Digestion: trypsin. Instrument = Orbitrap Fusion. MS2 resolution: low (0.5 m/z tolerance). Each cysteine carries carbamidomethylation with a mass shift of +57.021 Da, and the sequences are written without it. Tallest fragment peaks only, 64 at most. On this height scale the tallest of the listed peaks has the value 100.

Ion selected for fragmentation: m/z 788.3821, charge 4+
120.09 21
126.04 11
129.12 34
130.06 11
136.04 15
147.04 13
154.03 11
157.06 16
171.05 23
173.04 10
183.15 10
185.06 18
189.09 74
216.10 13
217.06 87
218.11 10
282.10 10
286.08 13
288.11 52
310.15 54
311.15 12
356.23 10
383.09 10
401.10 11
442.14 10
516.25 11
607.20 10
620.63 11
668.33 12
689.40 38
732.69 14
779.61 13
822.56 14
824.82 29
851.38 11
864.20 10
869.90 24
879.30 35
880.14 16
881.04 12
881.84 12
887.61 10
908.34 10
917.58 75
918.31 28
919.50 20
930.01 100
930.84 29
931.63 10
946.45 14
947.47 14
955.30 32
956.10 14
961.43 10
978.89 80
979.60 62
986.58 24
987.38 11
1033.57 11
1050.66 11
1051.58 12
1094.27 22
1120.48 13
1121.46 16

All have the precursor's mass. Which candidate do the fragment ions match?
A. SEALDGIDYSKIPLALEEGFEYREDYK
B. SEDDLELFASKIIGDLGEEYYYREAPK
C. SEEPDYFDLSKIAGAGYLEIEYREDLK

The answer is A, SEALDGIDYSKIPLALEEGFEYREDYK.

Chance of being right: 99%
Peak annotations: 930.01 y15++; 217.06 b2; 978.89 y25+++; 917.58 y23+++; 189.09 a2; 310.15 y2; 288.11 b3; 879.30 y22+++; 129.12 y1-H2O; 955.30 y24+++; 824.82 y13++; 986.58 y16++; 1094.27 y18++; 120.09 immonium F; 136.04 immonium Y; 822.56 y20+++; 946.45 b9-H2O; 147.04 y1; 668.33 b7-H2O or y10++; 881.84 y14++; 1051.58 b10; 1050.66 y17++; 620.63 y15+++; 401.10 b4; 516.25 b5; 383.09 b4-H2O; 908.34 b17++